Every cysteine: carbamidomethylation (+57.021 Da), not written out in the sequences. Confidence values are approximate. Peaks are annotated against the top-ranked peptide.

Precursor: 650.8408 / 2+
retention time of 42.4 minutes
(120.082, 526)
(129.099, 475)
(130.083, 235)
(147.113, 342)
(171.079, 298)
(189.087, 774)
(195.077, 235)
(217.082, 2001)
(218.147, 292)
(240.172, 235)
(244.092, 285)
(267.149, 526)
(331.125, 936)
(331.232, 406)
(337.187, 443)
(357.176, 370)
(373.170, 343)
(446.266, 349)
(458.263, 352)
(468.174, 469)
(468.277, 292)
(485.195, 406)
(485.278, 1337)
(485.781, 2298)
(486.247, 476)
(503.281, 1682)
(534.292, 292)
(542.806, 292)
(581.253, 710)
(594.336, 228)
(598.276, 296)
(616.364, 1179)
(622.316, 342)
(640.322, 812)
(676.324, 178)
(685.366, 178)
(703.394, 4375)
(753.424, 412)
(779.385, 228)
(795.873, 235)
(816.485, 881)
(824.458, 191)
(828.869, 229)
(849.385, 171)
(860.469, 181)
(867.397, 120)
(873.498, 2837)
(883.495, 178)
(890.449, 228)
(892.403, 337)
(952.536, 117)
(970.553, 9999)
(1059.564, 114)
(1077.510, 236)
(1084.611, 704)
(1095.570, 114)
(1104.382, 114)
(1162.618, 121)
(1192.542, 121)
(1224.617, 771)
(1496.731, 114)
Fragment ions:
- y10, 970.553
- y7, 703.394
- y9, 873.498
- y10²⁺, 485.781
- b2, 217.082
- y5, 503.281
- y5-H2O, 485.278
- y6, 616.364
- b3, 331.125
- y8, 816.485
- a2, 189.087
- b6-NH3, 581.253
- y11, 1084.611
- y5-NH3, 486.247
- b5-NH3, 468.174
- y3, 331.232
- b5, 485.195
- int. GDIA, 357.176
- y4, 446.266
- int. SIGD, 373.170
- y1, 147.113
- b6, 598.276
- y2, 218.147
- int. PGISI, 468.277
- y11-NH3²⁺, 534.292
- y11²⁺, 542.806
- int. EN, 244.092
- y10-H2O, 952.536
ID: SENPGISIGDIAK
Certainty: secure
Chemical formula: C55H93N15O21 | Intensity explained: 79% | Backbone bonds with an ion: 11 of 12 | Observed mass: 1299.667 Da

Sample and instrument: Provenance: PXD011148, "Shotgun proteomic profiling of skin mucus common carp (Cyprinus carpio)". The sample was taken from Cyprinus carpio. The sample: material: skin mucus; treatment: Ichthyophthirius multifiliis exposure by cohabitation; time: 9 days post-exposure; group: exposed 9 days. Digested with trypsin. Tandem mass spectra were obtained on TripleTOF 5600.